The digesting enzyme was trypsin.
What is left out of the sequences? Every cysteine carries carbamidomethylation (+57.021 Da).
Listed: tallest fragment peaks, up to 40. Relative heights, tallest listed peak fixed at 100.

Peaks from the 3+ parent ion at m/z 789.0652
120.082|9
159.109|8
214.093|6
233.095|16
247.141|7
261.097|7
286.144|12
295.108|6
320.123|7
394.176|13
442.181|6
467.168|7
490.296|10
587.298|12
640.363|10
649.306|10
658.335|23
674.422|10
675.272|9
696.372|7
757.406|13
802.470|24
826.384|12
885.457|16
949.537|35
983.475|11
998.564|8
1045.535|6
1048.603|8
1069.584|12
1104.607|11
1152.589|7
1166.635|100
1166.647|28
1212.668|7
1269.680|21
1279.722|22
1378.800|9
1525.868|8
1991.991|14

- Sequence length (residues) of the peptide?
  A total of 20 residues.

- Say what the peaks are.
  587.298  y4
658.335  y5 +A
757.406  y6 +V
885.457  y7 +Q
998.564  y8 +L
1069.584  y9 +A
1166.647  y10 +P
1279.722  y11 +I
640.363  y11++
1378.800  y12 +V
1525.868  y13 +F
1991.991  y17
286.144  y2-NH3
675.272  b6-H2O
233.095  a2
320.123  internal GDF
394.176  internal M[Oxidation]FV
120.082  immonium F

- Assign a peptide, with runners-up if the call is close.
  EMLGDFM[Oxidation]FVIPALQVAHFQR [0.90] / EM[Oxidation]LGDFMFVIPALQVAHFQR [0.10]
Too few site-determining ions to place the modification firmly.

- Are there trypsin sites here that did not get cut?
  No.

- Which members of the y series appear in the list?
  y4, y5, y6, y7, y8, y9, y10, y11, y12, y13 and y17.

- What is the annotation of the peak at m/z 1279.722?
  The peak at m/z 1279.722 is the ion y11, which here means the last 11 residues (IPALQVAHFQR), charge 1+.